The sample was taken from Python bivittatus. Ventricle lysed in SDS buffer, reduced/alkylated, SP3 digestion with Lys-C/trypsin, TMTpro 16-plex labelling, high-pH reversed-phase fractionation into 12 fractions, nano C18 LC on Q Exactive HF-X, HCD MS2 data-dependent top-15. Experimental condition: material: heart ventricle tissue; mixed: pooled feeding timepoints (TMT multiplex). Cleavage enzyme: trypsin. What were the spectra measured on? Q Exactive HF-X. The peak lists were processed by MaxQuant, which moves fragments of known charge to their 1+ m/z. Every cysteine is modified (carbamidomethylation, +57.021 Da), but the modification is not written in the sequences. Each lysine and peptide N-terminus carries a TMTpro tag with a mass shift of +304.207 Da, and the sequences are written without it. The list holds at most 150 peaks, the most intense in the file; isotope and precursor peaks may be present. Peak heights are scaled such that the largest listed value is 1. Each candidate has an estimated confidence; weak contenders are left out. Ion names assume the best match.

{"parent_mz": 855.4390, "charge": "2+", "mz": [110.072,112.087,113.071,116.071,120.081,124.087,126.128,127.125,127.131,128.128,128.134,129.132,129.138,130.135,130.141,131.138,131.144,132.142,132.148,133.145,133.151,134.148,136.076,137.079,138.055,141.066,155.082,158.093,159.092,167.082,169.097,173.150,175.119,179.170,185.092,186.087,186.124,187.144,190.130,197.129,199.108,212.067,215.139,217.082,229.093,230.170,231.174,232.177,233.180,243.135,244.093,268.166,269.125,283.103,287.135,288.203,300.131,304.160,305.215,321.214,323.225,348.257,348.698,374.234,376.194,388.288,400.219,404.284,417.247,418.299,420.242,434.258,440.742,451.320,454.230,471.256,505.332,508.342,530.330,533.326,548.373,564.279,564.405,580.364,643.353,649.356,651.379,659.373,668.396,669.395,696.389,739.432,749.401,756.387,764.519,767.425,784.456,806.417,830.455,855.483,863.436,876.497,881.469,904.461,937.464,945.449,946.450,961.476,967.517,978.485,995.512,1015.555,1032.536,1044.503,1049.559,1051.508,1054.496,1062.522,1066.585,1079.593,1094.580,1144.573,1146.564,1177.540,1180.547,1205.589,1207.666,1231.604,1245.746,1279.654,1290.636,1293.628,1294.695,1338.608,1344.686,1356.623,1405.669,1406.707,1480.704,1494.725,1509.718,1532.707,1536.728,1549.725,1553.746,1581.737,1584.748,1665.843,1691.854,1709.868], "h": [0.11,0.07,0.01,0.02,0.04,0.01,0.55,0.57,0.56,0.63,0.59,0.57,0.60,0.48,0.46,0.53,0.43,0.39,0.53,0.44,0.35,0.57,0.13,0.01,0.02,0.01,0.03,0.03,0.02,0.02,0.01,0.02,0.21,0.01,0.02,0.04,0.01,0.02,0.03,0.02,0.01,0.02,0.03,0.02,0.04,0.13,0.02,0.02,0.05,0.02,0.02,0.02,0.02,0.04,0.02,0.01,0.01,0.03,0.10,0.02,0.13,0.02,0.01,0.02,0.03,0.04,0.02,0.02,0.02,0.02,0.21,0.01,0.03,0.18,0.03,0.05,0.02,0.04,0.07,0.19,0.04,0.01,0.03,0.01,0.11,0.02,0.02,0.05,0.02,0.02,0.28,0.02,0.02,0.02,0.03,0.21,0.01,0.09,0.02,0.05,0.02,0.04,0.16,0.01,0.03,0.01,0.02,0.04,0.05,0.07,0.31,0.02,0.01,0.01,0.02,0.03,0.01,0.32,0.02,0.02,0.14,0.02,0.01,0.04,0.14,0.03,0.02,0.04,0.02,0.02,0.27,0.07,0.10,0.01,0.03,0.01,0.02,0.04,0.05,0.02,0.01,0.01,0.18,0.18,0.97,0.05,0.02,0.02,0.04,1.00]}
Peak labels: 175.119 is y(1), 304.160 is y(2), 417.247 is y(3), 530.330 is y(4), 659.373 is y(5), 904.461 is y(7), 961.476 is y(8), 1062.522 is y(9), 1290.636 is y(11), 420.242 is b(1), 533.326 is b(2), 749.401 is b(4), 806.417 is b(5), 937.464 is b(6), 1051.508 is b(7), 1180.547 is b(8), 1293.628 is b(9), 1406.707 is b(10), 158.093 is y(1)-NH3, 287.135 is y(2)-NH3, 400.219 is y(3)-NH3, 756.387 is y(6)-NH3, 505.332 is a(2), 1709.868 is prec, 112.087 is immonium R-NH3, 305.215 is whole tag, 126.128 is reporter, 127.125 is reporter, 127.131 is reporter, 128.128 is reporter, 128.134 is reporter, 129.132 is reporter, 129.138 is reporter, 130.135 is reporter, 130.141 is reporter, 131.138 is reporter, 131.144 is reporter, 132.142 is reporter, 132.148 is reporter, 133.145 is reporter, 133.151 is reporter, 134.148 is reporter
Best candidate: DLN[Deamidated]TGMNEILER (high)
Calculated mass: 1708.8626 Da
Precursor mass error: +0.5 ppm
Intensity explained: 67%
Observed mass: 1708.863 Da